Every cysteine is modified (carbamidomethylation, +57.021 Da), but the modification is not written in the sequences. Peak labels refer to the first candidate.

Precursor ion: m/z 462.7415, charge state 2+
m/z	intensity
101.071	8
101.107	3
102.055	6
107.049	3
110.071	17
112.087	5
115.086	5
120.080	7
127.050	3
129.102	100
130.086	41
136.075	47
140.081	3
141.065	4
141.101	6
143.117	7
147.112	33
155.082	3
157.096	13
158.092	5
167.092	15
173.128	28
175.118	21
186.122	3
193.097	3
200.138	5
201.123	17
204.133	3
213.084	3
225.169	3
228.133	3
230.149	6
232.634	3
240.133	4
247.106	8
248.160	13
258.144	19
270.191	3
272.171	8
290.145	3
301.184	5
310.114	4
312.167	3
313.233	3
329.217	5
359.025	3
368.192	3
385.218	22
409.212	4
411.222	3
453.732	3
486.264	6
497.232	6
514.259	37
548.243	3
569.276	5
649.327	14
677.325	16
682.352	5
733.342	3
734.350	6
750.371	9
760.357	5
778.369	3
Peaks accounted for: 101.107 -> Imm-K, 102.055 -> Imm-E, 112.087 -> Imm-R-NH3, 129.102 -> y1-H2O, 130.086 -> y1-NH3, 136.075 -> Imm-Y, 147.112 -> y1, 230.149 -> y2-H2O, 248.160 -> y2, 270.191 -> b2, 368.192 -> b3-NH3, 385.218 -> b3, 411.222 -> y3, 453.732 -> parent-H2O^2, 486.264 -> a4, 497.232 -> b4-NH3, 514.259 -> b4, 649.327 -> a5, 677.325 -> b5, 750.371 -> a6, 760.357 -> b6-H2O, 778.369 -> b6
Ranked matches:
* RLDEYTK	high, 98%
Mods: none
Theoretical neutral mass: 923.4712 Da
Precursor error: -3.0 ppm
Bonds covered: 5 of 6
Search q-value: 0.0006
Residues whose order the peaks leave open: R1-L2

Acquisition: enzyme=trypsin. The spectra come from Q Exactive HF, and fragmentation was by HCD.